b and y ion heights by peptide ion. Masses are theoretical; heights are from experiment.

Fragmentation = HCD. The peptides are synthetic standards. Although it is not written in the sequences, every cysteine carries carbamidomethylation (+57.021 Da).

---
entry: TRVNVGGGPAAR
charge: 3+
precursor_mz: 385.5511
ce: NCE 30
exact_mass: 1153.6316
data:
  - mz: 471.267
    intensity: 999
    ann: "y(5)"
  - mz: 528.289
    intensity: 490
    ann: "y(6)"
  - mz: 585.310
    intensity: 490
    ann: "y(7)"
  - mz: 207.627
    intensity: 420
    ann: "y(4)++"
  - mz: 414.246
    intensity: 350
    ann: "y(4)"
  - mz: 317.193
    intensity: 270
    ann: "y(3)"
  - mz: 175.119
    intensity: 130
    ann: "y(1)"
  - mz: 236.137
    intensity: 130
    ann: "y(5)++"
  - mz: 246.156
    intensity: 80
    ann: "y(2)"
  - mz: 570.336
    intensity: 70
    ann: "b(5)"
  - mz: 627.357
    intensity: 70
    ann: "b(6)"
  - mz: 741.400
    intensity: 70
    ann: "b(8)"
  - mz: 258.156
    intensity: 60
    ann: "b(2)"
  - mz: 684.379
    intensity: 50
    ann: "y(8)"
  - mz: 357.224
    intensity: 40
    ann: "b(3)"
  - mz: 285.672
    intensity: 30
    ann: "b(5)++"
  - mz: 314.182
    intensity: 20
    ann: "b(6)++"

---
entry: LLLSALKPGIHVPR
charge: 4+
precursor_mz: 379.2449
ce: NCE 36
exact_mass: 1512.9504
data:
  - mz: 775.457
    intensity: 999
    ann: "y(7)"
  - mz: 272.172
    intensity: 220
    ann: "y(2)"
  - mz: 388.232
    intensity: 190
    ann: "y(7)++"
  - mz: 508.299
    intensity: 130
    ann: "y(4)"
  - mz: 371.240
    intensity: 100
    ann: "y(3)"
  - mz: 678.405
    intensity: 100
    ann: "y(6)"
  - mz: 452.280
    intensity: 80
    ann: "y(8)++"
  - mz: 175.119
    intensity: 70
    ann: "y(1)"
  - mz: 254.653
    intensity: 70
    ann: "y(4)++"
  - mz: 903.552
    intensity: 70
    ann: "y(8)"
  - mz: 227.175
    intensity: 60
    ann: "b(2)"
  - mz: 339.706
    intensity: 30
    ann: "y(6)++"
  - mz: 621.383
    intensity: 30
    ann: "y(5)"
  - mz: 587.856
    intensity: 20
    ann: "y(11)++"
  - mz: 1016.636
    intensity: 20
    ann: "y(9)"

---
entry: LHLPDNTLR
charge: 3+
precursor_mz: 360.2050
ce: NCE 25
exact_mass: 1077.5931
data:
  - mz: 364.234
    intensity: 999
    ann: "b(3)"
  - mz: 251.150
    intensity: 659
    ann: "b(2)"
  - mz: 288.203
    intensity: 559
    ann: "y(2)"
  - mz: 389.251
    intensity: 350
    ann: "y(3)"
  - mz: 175.119
    intensity: 330
    ann: "y(1)"
  - mz: 503.294
    intensity: 160
    ann: "y(4)"
  - mz: 576.314
    intensity: 130
    ann: "b(5)"
  - mz: 288.661
    intensity: 90
    ann: "b(5)++"
  - mz: 252.150
    intensity: 80
    ann: "y(4)++"
  - mz: 690.357
    intensity: 60
    ann: "b(6)"
  - mz: 195.129
    intensity: 30
    ann: "y(3)++"
  - mz: 231.147
    intensity: 20
    ann: "b(4)++"
  - mz: 358.190
    intensity: 20
    ann: "y(6)++"
  - mz: 618.321
    intensity: 20
    ann: "y(5)"

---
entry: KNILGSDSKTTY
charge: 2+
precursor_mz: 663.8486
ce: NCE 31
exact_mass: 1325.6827
data:
  - mz: 858.384
    intensity: 999
    ann: "y(8)"
  - mz: 356.229
    intensity: 825
    ann: "b(3)"
  - mz: 283.129
    intensity: 808
    ann: "y(2)"
  - mz: 971.468
    intensity: 793
    ann: "y(9)"
  - mz: 469.313
    intensity: 761
    ann: "b(4)"
  - mz: 943.521
    intensity: 634
    ann: "b(9)"
  - mz: 573.312
    intensity: 524
    ann: "b(11)++"
  - mz: 599.304
    intensity: 428
    ann: "y(5)"
  - mz: 522.788
    intensity: 412
    ann: "b(10)++"
  - mz: 243.145
    intensity: 397
    ann: "b(2)"
  - mz: 728.394
    intensity: 397
    ann: "b(7)"
  - mz: 1084.552
    intensity: 333
    ann: "y(10)"
  - mz: 1198.595
    intensity: 333
    ann: "y(11)"
  - mz: 182.081
    intensity: 301
    ann: "y(1)"
  - mz: 815.426
    intensity: 238
    ann: "b(8)"
  - mz: 1044.568
    intensity: 222
    ann: "b(10)"
  - mz: 512.271
    intensity: 159
    ann: "y(4)"
  - mz: 801.362
    intensity: 159
    ann: "y(7)"
  - mz: 384.177
    intensity: 143
    ann: "y(3)"
  - mz: 526.335
    intensity: 127
    ann: "b(5)"
  - mz: 714.330
    intensity: 95
    ann: "y(6)"
  - mz: 613.367
    intensity: 79
    ann: "b(6)"
  - mz: 472.264
    intensity: 32
    ann: "b(9)++"

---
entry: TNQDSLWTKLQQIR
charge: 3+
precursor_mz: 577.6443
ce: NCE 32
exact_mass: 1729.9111
data:
  - mz: 657.404
    intensity: 999
    ann: "y(5)"
  - mz: 886.547
    intensity: 929
    ann: "y(7)"
  - mz: 694.388
    intensity: 909
    ann: "y(11)++"
  - mz: 536.817
    intensity: 889
    ann: "y(8)++"
  - mz: 636.875
    intensity: 749
    ann: "y(10)++"
  - mz: 758.418
    intensity: 689
    ann: "y(12)++"
  - mz: 544.320
    intensity: 679
    ann: "y(4)"
  - mz: 216.098
    intensity: 579
    ann: "b(2)"
  - mz: 785.499
    intensity: 549
    ann: "y(6)"
  - mz: 1072.626
    intensity: 470
    ann: "y(8)"
  - mz: 443.777
    intensity: 420
    ann: "y(7)++"
  - mz: 593.359
    intensity: 340
    ann: "y(9)++"
  - mz: 393.253
    intensity: 280
    ann: "y(6)++"
  - mz: 416.262
    intensity: 270
    ann: "y(3)"
  - mz: 815.439
    intensity: 240
    ann: "y(13)++"
  - mz: 175.119
    intensity: 230
    ann: "y(1)"
  - mz: 288.203
    intensity: 110
    ann: "y(2)"
  - mz: 344.156
    intensity: 70
    ann: "b(3)"
  - mz: 1185.710
    intensity: 70
    ann: "y(9)"
  - mz: 1272.742
    intensity: 60
    ann: "y(10)"
  - mz: 1387.769
    intensity: 40
    ann: "y(11)"
  - mz: 459.183
    intensity: 20
    ann: "b(4)"
  - mz: 659.299
    intensity: 20
    ann: "b(6)"
  - mz: 329.206
    intensity: 10
    ann: "y(5)++"

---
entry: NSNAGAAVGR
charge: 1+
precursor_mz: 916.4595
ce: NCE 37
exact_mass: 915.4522
data:
  - mz: 175.119
    intensity: 999
    ann: "y(1)"
  - mz: 202.082
    intensity: 539
    ann: "b(2)"
  - mz: 316.125
    intensity: 320
    ann: "b(3)"
  - mz: 387.162
    intensity: 320
    ann: "b(4)"
  - mz: 515.221
    intensity: 290
    ann: "b(6)"
  - mz: 232.140
    intensity: 280
    ann: "y(2)"
  - mz: 586.258
    intensity: 230
    ann: "b(7)"
  - mz: 601.342
    intensity: 230
    ann: "y(7)"
  - mz: 530.305
    intensity: 220
    ann: "y(6)"
  - mz: 402.246
    intensity: 210
    ann: "y(4)"
  - mz: 331.209
    intensity: 150
    ann: "y(3)"
  - mz: 444.184
    intensity: 150
    ann: "b(5)"
  - mz: 715.385
    intensity: 120
    ann: "y(8)"